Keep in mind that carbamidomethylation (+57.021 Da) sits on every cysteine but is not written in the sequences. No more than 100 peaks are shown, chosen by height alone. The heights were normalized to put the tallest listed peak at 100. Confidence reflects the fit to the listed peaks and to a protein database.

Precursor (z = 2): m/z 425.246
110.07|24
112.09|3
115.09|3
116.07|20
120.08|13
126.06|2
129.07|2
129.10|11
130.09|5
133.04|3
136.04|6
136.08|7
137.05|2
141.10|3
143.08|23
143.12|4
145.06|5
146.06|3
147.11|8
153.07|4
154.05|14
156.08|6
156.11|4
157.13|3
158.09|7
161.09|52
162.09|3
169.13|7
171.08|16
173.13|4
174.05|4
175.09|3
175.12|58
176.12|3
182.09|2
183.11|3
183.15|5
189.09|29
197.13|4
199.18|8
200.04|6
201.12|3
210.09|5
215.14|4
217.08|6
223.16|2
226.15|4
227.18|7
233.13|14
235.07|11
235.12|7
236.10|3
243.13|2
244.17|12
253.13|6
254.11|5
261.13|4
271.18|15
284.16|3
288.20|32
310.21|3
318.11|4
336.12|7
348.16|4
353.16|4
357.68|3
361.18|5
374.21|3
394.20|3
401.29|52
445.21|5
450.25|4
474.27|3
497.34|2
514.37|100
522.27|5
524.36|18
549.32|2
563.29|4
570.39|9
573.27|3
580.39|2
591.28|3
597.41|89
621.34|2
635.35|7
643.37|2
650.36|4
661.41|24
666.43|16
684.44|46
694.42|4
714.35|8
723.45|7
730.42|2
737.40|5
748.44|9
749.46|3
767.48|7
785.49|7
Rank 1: TSM[Oxidation]LILR (confidence 99%)
Mods: oxidation on M3 | Molecular formula: C36H68N10O11S | Share of listed intensity explained: 54% | Bonds covered: 6 of 6 | Stretches of unproven order: none
Assigned peaks: 514.37 y4, 597.41 y5-CH4SO, 175.12 y1, 161.09 a2, 401.29 y3, 684.44 y6-CH4SO, 288.20 y2, 189.09 b2, 661.41 y5, 171.08 b2-H2O, 271.18 y2-NH3, 748.44 y6, 158.09 y1-NH3, 336.12 b3, 318.11 b3-H2O, 348.16 internal SM[Oxidation]L, 374.21 internal M[Oxidation]LI, 162.09 a2 13C, 176.12 y1 13C, 112.09 Imm-R-NH3, 730.42 y6-H2O, 497.34 y4-NH3

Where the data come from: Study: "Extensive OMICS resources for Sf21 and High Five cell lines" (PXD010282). Species in the dataset: Spodoptera frugiperda and Trichoplusia ni. Digest: trypsin. Fragment m/z values are singly charged equivalents where a charge could be assigned, and as recorded otherwise.